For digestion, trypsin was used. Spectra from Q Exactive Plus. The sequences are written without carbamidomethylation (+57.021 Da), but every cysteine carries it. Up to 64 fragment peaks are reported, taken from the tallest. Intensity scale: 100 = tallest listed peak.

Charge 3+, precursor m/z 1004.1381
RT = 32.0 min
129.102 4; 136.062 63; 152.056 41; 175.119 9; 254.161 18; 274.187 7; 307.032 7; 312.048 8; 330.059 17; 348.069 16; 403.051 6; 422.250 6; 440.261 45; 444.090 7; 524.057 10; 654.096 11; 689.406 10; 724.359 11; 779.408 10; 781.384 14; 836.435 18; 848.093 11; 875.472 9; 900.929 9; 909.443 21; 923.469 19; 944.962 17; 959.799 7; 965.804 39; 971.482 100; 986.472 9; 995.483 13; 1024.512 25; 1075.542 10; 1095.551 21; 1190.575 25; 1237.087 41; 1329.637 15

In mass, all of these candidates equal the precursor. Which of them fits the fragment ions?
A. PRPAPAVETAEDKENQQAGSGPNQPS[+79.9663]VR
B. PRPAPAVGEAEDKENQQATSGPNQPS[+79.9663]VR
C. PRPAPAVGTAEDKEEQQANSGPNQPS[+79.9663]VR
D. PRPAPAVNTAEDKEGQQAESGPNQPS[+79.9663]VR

B, that is, PRPAPAVGEAEDKENQQATSGPNQPS[+79.9663]VR. Matched b and y ions: 7 for A, 14 for B, 7 for C and 7 for D.

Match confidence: 0.99
Fragment matches:
ion	m/z
y1	175.12
b2	254.16
y2	274.19
b4	422.25
y4-98	440.26
b7	689.41
b14^2	724.36
y7-98	779.41
b15^2	781.38
y8-98	836.44
b9	875.47
b17-17^2	900.93
b17^2	909.44
y9-98	923.47
b18^2	944.96
p-98^3	971.48
b19-18^2	986.47
b19^2	995.48
y10-98	1024.51
b11	1075.54
y11-98	1095.55
b12	1190.58
b24^2	1237.09